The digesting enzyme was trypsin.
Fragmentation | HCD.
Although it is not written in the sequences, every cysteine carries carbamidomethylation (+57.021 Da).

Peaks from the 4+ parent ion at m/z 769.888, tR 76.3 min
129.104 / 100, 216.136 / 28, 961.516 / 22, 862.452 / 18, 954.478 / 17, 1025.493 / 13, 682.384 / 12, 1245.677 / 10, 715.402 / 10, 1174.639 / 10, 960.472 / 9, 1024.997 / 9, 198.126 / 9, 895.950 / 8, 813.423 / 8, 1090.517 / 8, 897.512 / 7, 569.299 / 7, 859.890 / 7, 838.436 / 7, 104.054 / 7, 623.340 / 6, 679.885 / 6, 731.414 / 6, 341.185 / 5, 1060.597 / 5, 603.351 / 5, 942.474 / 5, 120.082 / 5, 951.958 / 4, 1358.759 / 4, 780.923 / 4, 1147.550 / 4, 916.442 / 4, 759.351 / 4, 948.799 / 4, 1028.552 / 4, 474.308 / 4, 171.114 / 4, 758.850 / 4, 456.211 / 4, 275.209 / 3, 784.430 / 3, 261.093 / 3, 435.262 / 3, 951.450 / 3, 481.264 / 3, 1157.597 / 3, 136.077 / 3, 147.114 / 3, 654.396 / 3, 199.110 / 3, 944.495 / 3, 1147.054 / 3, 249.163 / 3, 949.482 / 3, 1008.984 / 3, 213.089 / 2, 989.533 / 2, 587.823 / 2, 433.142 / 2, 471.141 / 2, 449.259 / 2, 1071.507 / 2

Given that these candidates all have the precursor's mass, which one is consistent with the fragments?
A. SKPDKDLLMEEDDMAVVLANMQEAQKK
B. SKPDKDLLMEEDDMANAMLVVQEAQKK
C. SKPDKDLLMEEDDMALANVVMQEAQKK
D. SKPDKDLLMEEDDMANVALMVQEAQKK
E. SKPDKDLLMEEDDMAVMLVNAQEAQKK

Candidate C, SKPDKDLLMEEDDMALANVVMQEAQKK.

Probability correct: 99%
Annotated peaks: 147.114 = y1; 275.209 = y2; 474.308 = y4; 603.351 = y5; 731.414 = y6; 862.452 = y7; 961.516 = y8; 481.264 = y8(2+); 1060.597 = y9; 1174.639 = y10; 587.823 = y10(2+); 1245.677 = y11; 623.340 = y11(2+); 1358.759 = y12; 679.885 = y12(2+); 715.402 = y13(2+); 780.923 = y14(2+); 838.436 = y15(2+); 895.950 = y16(2+); 960.472 = y17(2+); 1024.997 = y18(2+); 1090.517 = y19(2+); 1147.054 = y20(2+); 954.478 = y25(3+); 216.136 = b2; 784.430 = b7; 897.512 = b8; 449.259 = b8(2+); 1028.552 = b9; 1157.597 = b10; 758.850 = b13(2+); 859.890 = b15(2+); 916.442 = b16(2+); 951.958 = b17(2+); 1008.984 = b18(2+); 129.104 = y1-H2O; 944.495 = y8-NH3; 198.126 = b2-H2O; 199.110 = b2-NH3; 213.089 = int PD; 261.093 = int ME; 341.185 = int KPD; 433.142 = int DDMA; 456.211 = int PDKD; 569.299 = int PDKDL; 682.384 = int PDKDLL; 104.054 = immonium M; 759.351 = b13(2+) iso1; 1025.493 = y18(2+) iso1; 1147.550 = y20(2+) iso1